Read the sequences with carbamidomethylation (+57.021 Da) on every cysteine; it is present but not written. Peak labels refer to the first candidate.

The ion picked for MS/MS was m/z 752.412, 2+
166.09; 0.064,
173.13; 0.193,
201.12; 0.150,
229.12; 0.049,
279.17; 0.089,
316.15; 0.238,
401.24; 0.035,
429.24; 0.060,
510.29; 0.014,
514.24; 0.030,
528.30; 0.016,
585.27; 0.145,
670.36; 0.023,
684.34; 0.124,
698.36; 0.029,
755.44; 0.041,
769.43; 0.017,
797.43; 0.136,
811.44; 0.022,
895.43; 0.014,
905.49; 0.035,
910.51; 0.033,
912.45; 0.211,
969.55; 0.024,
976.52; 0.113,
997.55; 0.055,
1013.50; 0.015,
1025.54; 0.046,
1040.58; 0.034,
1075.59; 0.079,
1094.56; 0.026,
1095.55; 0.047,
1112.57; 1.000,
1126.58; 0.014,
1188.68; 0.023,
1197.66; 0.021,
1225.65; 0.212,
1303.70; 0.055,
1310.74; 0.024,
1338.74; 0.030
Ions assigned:
y1: 166.09
a2: 173.13
b2: 201.12
int LD: 229.12
y2: 279.17
b3: 316.15
a4: 401.24
b4: 429.24
b5-H2O: 510.29
int RNQD: 514.24
b5: 528.30
b7: 755.44
y7: 905.49
a9: 969.55
y8: 976.52
b9: 997.55
y9: 1075.59
b10-H2O: 1094.56
b10-NH3: 1095.55
b10: 1112.57
y10: 1188.68
a11: 1197.66
b11: 1225.65
y11: 1303.70
a12: 1310.74
b12: 1338.74
Top hit: SLDLVARNQDILF
Conf.: 99%
Mods: none | Elemental formula: C67H110N18O21 | Theoretical neutral mass: 1502.8093 Da | Explained intensity: 76% | Cleavages seen: 10 of 12

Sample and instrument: Species sampled: Caenorhabditis elegans. Conditions of this sample: strain: syp-4::ha(ie29); gfp::cosa-1(meIs8); genotype: HA-tagged SYP-4, GFP-tagged COSA-1; material: meiotic nuclei from germline; time: young adult (48 hours after L1); medium: peptone-enriched nematode growth medium with E. coli OP50; treatment: bait: anti-HA antibody (SYP-4::HA); extract: anti-HA immunoprecipitation, in-gel digestion. Proteins were subjected to digestion with chymotrypsin.